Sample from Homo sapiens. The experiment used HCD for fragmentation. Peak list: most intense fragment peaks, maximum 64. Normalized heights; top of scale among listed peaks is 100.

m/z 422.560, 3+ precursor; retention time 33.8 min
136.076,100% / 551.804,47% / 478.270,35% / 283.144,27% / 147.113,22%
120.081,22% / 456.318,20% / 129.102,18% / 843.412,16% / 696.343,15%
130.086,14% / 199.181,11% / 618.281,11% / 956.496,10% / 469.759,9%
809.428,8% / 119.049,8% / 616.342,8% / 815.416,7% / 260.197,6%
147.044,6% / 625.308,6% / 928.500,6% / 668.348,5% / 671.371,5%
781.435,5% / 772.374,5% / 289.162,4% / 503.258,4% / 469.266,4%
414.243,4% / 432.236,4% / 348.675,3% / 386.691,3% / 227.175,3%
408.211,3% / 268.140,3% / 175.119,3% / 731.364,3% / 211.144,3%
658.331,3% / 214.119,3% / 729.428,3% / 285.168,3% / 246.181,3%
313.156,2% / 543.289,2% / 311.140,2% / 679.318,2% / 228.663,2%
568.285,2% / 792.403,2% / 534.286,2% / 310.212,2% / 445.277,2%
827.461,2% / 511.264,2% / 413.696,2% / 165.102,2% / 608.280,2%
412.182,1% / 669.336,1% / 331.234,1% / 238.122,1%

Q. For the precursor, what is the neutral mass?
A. With 1.00728 as the proton mass, (m/z − 1.00728) × 3 = 1264.658 Da.

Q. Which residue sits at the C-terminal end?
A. K, that is, lysine.

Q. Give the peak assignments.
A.
- y1, 147.113
- y2, 260.197
- y3, 331.234
- y4, 445.277
- y6, 671.371
- y7++, 414.243
- y8++, 478.270
- y9++, 551.804
- b2, 311.140
- y1-H2O, 129.102
- y1-NH3, 130.086
- y8-H2O++, 469.266
- y8-NH3++, 469.759
- y9-NH3++, 543.289
- a2, 283.144
- int QR, 285.168
- int PENA, 412.182
- int FQR, 432.236
- int QRPE, 511.264
- immonium F, 120.081
- immonium Y, 136.076

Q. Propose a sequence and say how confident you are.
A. YFQRPENALK 99%

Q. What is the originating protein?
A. Eukaryotic translation initiation factor 3 subunit A (EIF3A, Q14152), residues 4 to 13.

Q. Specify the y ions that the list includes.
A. y1, y2, y3, y4, y6, y7, y8 and y9.

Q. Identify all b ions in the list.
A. b2.

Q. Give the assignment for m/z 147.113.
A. m/z 147.113 is due to y1, that is, the last residue (K), charge 1+.